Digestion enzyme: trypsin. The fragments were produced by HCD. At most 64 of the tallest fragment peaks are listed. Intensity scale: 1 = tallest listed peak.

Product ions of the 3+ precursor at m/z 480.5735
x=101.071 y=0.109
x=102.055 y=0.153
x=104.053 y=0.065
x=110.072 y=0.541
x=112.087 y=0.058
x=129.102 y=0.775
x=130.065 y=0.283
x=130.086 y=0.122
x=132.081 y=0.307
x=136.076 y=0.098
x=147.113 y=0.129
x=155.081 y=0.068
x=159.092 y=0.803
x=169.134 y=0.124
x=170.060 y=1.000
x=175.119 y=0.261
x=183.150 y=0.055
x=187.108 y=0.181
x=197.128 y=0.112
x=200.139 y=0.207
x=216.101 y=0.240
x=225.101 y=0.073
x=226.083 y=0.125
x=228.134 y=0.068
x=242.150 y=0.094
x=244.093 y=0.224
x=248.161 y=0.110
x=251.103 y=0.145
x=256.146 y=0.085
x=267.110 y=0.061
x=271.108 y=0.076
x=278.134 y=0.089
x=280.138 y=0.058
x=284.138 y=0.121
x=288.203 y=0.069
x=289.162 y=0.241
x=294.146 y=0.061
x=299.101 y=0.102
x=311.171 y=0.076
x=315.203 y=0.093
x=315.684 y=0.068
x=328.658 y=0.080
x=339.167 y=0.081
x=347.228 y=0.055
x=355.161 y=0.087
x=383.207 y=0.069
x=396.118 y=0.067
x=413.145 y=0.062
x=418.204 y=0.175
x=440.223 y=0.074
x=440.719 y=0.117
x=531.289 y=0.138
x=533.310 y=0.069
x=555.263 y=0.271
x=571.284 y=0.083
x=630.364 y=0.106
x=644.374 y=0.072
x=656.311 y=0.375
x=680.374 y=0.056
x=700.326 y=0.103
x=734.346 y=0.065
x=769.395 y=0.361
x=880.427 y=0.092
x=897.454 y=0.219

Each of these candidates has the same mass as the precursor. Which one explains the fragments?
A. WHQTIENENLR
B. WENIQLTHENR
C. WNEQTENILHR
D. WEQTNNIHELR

Select B (WENIQLTHENR).

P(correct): 0.99
Fragment ions: 101.071 = Q immonium; 102.055 = E immonium; 110.072 = H immonium; 112.087 = R-NH3 immonium; 159.092 = W immonium; 175.119 = y1; 278.134 = y4 2+; 289.162 = y2; 328.658 = y5 2+; 413.145 = b3-NH3; 418.204 = y3; 440.223 = y7-H2O 2+; 440.719 = y7-NH3 2+; 555.263 = y4; 656.311 = y5; 769.395 = y6; 880.427 = y7-NH3; 897.454 = y7